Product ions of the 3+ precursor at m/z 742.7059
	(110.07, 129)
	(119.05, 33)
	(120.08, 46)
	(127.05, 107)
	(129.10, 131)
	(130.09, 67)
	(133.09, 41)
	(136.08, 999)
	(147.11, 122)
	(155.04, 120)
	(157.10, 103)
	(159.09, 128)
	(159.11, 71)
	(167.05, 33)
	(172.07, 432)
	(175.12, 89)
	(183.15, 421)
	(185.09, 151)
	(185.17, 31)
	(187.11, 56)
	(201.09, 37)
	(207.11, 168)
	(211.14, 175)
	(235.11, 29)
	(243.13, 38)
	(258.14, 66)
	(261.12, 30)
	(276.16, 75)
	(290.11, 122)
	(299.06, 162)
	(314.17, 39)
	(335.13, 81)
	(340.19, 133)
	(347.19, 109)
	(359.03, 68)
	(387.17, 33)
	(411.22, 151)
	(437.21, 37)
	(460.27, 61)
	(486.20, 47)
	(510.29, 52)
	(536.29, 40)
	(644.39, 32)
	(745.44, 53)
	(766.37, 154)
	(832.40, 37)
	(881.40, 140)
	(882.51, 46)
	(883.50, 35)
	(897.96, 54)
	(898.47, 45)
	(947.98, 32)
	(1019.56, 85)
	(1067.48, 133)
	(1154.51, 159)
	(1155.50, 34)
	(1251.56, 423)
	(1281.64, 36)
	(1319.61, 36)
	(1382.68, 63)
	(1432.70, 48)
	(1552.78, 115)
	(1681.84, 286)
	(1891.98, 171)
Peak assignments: {"H immonium": 110.07, "y1-H2O": 129.10, "y1-NH3": 130.09, "Y immonium": 136.08, "y1": 147.11, "b2-NH3": 155.04, "b2": 172.07, "internal PI-CO": 183.15, "internal EA": 201.09, "internal PI": 211.14, "internal IE": 243.13, "y2-H2O": 258.14, "internal YP": 261.12, "y2": 276.16, "internal IEA": 314.17, "b3": 335.13, "internal PIE": 340.19, "y3": 347.19, "internal PIEA": 411.22, "y4": 460.27, "y9(2+)": 510.29, "y6": 644.39, "y7": 745.44, "y15-H2O(2+)": 832.40, "y8": 882.51, "y16(2+)": 897.96, "y9": 1019.56, "y11": 1281.64, "y12": 1382.68, "y14": 1552.78, "y15": 1681.84, "y17": 1891.98}
Best hit: GNYPIEAVTMMHHTALLAEK
Certainty: 99%
Not ruled out: none close
PTMs: none; Elemental formula: C98H156N26O29S2; Intensity explained: 61%; Backbone bonds with an ion: 15 of 19; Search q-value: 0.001; Source protein: Pyruvate kinase (DASC09_000290, A0AAV5QDD5); Residues: 343-362; Residues the ladder does not order: G1-N2, A7-V8, A15-L16

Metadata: The origin of the sample is Saccharomycopsis capsularis. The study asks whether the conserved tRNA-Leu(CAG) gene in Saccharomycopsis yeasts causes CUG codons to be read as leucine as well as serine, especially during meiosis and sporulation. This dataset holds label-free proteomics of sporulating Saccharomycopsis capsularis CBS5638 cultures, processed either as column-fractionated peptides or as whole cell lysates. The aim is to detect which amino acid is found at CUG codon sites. Sample details: strain: CBS5638; material: cells; treatment: sporulation; time: 24 days; medium: YM agar. Proteins were cut into peptides with trypsin. Instrument = Q Exactive. Fragment m/z values are singly charged equivalents where a charge could be assigned, and as recorded otherwise.